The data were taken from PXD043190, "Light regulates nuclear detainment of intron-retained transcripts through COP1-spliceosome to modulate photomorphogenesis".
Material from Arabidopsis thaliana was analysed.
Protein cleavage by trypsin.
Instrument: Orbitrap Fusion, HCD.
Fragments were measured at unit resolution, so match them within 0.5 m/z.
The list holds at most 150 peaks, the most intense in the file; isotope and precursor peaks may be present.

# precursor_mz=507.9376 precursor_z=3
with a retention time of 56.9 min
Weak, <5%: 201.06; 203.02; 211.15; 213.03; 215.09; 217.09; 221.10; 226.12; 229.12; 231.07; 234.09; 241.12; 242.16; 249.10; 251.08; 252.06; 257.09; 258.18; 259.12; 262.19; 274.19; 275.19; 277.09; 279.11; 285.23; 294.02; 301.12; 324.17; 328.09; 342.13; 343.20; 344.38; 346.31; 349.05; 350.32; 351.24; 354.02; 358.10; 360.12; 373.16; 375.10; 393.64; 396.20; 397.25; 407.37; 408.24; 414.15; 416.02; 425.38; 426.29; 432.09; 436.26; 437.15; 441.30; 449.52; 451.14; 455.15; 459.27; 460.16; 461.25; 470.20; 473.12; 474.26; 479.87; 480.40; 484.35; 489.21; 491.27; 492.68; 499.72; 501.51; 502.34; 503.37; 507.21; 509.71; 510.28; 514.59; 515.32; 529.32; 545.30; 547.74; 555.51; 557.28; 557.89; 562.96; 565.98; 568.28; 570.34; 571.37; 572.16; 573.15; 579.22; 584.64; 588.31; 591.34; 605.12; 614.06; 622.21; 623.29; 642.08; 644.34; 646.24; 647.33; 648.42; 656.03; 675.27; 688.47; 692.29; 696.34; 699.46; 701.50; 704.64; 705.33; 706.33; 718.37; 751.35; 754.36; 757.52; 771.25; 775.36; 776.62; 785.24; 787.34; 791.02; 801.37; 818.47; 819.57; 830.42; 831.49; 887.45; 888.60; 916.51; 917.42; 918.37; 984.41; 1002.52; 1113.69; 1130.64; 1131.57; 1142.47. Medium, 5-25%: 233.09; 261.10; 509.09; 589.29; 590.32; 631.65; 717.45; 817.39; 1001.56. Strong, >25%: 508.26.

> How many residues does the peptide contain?
It contains 13 residues.

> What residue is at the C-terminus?
K = lysine.

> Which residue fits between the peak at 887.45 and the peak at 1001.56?
The residue mass of asparagine (N) is 114.04, which matches the gap of 114.11.

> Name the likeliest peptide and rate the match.
LFMENGIEELAKK 99%

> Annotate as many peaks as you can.
233.09: a2
258.18: y2-NH3
261.10: b2
275.19: y2
346.31: y3
416.02: y7++
441.30: y4-H2O
459.27: y4
501.51: y9++
565.98: y10++
570.34: y5-H2O
571.37: y5-NH3
588.31: y5
631.65: y11++
688.47: b12++
692.29: b6
704.64: y12++
717.45: y6
718.37: y6 iso1
787.34: b7-H2O
830.42: y7
887.45: y8
888.60: y8 iso1
1001.56: y9
1002.52: y9 iso1
1130.64: y10
1131.57: y10 iso1

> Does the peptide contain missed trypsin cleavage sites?
Missed after K12; count 1.

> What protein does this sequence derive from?
Ferredoxin--nitrite reductase, chloroplastic (NIR1, Q39161), residues 82 to 94; the same sequence is also encoded elsewhere (other genes: 3).

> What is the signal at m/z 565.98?
Identity of m/z 565.98: y10++ - the last 10 residues (ENGIEELAKK), charge 2+.